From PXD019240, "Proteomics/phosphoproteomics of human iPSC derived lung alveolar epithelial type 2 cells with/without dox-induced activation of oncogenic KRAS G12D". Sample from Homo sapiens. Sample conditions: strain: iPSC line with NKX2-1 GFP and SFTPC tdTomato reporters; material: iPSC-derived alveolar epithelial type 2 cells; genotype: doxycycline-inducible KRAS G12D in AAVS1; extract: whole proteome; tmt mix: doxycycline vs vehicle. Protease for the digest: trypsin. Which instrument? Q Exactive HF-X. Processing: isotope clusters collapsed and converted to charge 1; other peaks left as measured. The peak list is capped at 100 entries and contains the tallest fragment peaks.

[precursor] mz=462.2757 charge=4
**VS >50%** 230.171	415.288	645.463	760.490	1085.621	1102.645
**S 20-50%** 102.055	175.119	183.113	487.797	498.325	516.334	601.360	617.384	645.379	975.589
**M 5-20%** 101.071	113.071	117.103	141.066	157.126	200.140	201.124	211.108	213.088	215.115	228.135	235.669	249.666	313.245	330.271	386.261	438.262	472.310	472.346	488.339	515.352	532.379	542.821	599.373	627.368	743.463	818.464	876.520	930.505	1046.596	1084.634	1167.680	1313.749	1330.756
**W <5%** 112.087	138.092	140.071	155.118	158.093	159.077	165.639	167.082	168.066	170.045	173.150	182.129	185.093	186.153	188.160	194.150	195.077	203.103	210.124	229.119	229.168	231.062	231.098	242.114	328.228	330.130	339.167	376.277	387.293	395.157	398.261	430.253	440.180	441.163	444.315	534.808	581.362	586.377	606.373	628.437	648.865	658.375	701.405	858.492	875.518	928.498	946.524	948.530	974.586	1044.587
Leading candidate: K(+229.16)GTEVQVDDIK(+229.16)R, probability 0.80; (+229.16)-KGTEVQVDDIK(+229.16)R, probability 0.20
Protein: RuvB-like 2 (RUVBL2, Q9Y230)
Protein positions: 417-428
Protein's organism: Homo sapiens
Precursor neutral mass: 1845.074 Da
Peak assignments (best match): y1 +R at 175.119 | y2 +K(+229.16) at 532.379 | y3 +I at 645.463 | y4 +D at 760.490 | y5 +D at 875.518 | y5(2+) at 438.262 | y6 +V at 974.586 | y6(2+) at 487.797 | y7 +Q at 1102.645 | y8(2+) +V at 601.360 | y9 +E at 1330.756 | b2 +K(+229.16)G at 415.288 | b3 +T at 516.334 | b4 +E at 645.379 | y1-NH3 at 158.093 | y2-NH3 at 515.352 | y3-NH3 at 628.437 | y4-NH3 at 743.463 | y5-NH3 at 858.492 | y7-H2O at 1084.634 | y7-NH3 at 1085.621 | y7-H2O(2+) at 542.821 | b2-NH3 at 398.261 | b3-H2O at 498.325 | b3-H2O(2+) at 249.666 | b4-H2O at 627.368 | a1 at 330.271 | a2 at 387.293 | a3 at 488.339 | a4 at 617.384 | int. GT-H2O at 141.066 | int. GT at 159.077 | int. VQ-CO at 200.140 | int. EV-CO at 201.124 | int. TE-CO at 203.103 | int. EV-H2O at 211.108 | int. TE-H2O at 213.088 | int. VQ at 228.135 | int. EV at 229.119 | int. DD at 231.062 | int. TE at 231.098 | int. VDD at 330.130 | int. DIK(+229.16) at 586.377 | int. DDIK(+229.16) at 701.405 | Q immonium at 101.071 | E immonium at 102.055 | R-NH3 immonium at 112.087 | cleaved tag at 230.171